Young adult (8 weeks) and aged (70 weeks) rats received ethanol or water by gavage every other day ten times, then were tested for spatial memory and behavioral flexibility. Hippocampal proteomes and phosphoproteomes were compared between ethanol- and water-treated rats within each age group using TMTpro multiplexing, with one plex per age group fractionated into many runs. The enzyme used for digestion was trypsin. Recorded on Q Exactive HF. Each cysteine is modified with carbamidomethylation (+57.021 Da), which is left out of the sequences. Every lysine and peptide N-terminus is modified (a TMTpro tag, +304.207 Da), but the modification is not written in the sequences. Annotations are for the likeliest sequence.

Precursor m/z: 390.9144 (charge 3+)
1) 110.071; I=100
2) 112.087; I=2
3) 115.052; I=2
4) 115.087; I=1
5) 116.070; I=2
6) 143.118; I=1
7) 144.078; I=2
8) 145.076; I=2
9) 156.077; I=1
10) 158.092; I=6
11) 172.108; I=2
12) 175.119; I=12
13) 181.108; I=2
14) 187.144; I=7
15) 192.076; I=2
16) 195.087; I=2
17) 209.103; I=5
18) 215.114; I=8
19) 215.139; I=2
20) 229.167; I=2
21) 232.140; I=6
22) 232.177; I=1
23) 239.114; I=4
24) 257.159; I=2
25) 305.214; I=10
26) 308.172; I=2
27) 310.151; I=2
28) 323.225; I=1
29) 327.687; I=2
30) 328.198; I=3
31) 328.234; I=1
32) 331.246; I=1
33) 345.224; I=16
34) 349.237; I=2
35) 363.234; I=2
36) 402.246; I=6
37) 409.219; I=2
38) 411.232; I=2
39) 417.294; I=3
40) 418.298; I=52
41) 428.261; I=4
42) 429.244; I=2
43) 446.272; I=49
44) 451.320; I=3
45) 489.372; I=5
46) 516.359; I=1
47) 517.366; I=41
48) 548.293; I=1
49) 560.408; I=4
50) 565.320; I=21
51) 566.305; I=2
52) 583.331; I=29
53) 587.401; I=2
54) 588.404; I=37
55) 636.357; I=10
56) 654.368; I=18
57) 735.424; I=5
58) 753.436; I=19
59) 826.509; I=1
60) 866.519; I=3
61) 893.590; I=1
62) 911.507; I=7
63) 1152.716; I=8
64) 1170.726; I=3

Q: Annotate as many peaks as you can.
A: {"175.119": "y1", "232.140": "y2", "345.224": "y3", "446.272": "y4", "583.331": "y5", "654.368": "y6", "327.687": "y6^2", "753.436": "y7", "418.298": "b1", "517.366": "b2", "588.404": "b3", "363.234": "b4^2", "826.509": "b5", "158.092": "y1-17", "215.114": "y2-17", "328.198": "y3-17", "428.261": "y4-18", "429.244": "y4-17", "565.320": "y5-18", "566.305": "y5-17", "636.357": "y6-18", "735.424": "y7-18", "489.372": "a2", "560.408": "a3", "1170.726": "parent", "181.108": "AH-28 internal", "187.144": "TL-28 internal", "209.103": "AH internal", "215.139": "TL internal", "239.114": "HT internal", "308.172": "VAH internal", "310.151": "AHT internal", "409.219": "VAHT internal", "110.071": "imm. H", "112.087": "imm. R-17", "305.214": "cleaved tag"}

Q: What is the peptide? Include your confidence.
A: LVAHTLGR (near certain)

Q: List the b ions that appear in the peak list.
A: b1, b2, b3, b4 and b5.

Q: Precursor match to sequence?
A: Since the calculated m/z is 390.9141, the error works out to +0.7 ppm.

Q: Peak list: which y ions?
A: y1, y2, y3, y4, y5, y6 and y7.

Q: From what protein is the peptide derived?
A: Phosphatidylserine lipase ABHD16A (Abhd16a, Q6MG55), residues 211 to 218; number of other genes with the same peptide: 1.